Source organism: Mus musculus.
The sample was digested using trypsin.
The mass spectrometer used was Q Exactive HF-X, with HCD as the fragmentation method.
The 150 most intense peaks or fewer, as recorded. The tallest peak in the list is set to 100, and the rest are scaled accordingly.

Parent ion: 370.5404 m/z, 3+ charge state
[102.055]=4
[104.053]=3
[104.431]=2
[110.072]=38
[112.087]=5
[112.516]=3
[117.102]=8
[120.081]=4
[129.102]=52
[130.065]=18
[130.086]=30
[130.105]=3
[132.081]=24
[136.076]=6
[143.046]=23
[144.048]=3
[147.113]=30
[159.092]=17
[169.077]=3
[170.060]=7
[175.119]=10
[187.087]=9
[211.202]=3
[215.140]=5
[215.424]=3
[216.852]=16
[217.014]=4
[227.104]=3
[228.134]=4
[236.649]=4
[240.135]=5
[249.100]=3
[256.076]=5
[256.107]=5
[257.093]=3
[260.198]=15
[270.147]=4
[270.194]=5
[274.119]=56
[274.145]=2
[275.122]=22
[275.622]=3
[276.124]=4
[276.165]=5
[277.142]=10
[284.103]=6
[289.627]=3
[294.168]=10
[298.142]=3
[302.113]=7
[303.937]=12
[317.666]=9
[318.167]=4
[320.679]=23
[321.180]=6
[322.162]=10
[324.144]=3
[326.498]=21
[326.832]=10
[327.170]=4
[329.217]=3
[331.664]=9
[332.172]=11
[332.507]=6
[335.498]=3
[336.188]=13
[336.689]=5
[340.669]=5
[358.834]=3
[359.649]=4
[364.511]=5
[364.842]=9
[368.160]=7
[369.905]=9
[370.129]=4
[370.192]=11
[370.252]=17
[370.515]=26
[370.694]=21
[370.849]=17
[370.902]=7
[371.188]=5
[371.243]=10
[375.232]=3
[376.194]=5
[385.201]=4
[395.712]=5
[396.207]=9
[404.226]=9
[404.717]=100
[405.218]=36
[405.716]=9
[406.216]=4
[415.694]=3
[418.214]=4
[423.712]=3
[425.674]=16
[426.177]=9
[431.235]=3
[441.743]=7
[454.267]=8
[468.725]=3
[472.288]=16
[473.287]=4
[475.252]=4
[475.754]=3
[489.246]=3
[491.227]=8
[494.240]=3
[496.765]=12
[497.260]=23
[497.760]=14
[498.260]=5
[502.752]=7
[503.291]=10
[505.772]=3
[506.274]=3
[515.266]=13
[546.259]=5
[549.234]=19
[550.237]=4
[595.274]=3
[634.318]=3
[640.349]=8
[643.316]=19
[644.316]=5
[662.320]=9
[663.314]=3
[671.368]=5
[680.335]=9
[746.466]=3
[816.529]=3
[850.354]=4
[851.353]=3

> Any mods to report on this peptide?
No modification to report.

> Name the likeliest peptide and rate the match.
1) VQLEHVQTR, probability 99%

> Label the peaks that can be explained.
110.072 [immonium H] | 320.679 [y5^2+] | 497.260 [y8-NH3^2+] | 497.760 [y8-NH3^2+ 13C] | 496.765 [y8-H2O^2+] | 175.119 [y1] | 503.291 [y4] | 404.226 [y3] | 640.349 [y5] | 441.743 [y7^2+] | 321.180 [y5^2+ 13C] | 112.087 [immonium R-NH3] | 498.260 [y8-NH3^2+ 13C2] | 376.194 [y6-H2O^2+] | 276.165 [y2] | 102.055 [immonium E] | 385.201 [y6^2+] | 228.134 [b2] | 506.274 [y8^2+ 13C] | 505.772 [y8^2+]

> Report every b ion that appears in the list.
b2.